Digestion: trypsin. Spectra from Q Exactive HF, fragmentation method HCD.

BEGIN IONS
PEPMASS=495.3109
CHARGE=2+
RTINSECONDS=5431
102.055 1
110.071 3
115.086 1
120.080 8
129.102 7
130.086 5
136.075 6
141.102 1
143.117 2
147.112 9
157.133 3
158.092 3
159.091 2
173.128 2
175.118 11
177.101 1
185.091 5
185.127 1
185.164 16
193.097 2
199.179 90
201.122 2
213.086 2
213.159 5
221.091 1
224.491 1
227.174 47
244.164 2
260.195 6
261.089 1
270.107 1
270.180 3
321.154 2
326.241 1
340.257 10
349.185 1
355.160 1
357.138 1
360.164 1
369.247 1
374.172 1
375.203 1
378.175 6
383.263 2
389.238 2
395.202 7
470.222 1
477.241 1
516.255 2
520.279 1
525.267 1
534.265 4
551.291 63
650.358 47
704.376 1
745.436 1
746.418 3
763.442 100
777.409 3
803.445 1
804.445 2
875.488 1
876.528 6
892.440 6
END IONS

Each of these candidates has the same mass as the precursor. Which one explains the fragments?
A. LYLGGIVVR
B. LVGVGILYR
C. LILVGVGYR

Choose C, LILVGVGYR. Matching b and y ions: 2 for A, 6 for B and 8 for C.

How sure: very strong
Peak identities: 136.075: imm Y | 158.092: y1-NH3 | 175.118: y1 | 185.164: internal LV-CO | 193.097: internal GY-CO | 199.179: a2 | 213.159: internal LV | 221.091: internal GY | 227.174: b2 | 270.180: internal LVG | 321.154: y2-NH3 | 326.241: internal ILV | 340.257: b3 | 369.247: internal LVGV | 378.175: y3-NH3 | 383.263: internal ILVG | 395.202: y3 | 477.241: y4-NH3 | 534.265: y5-NH3 | 551.291: y5 | 650.358: y6 | 746.418: y7-NH3 | 763.442: y7 | 876.528: y8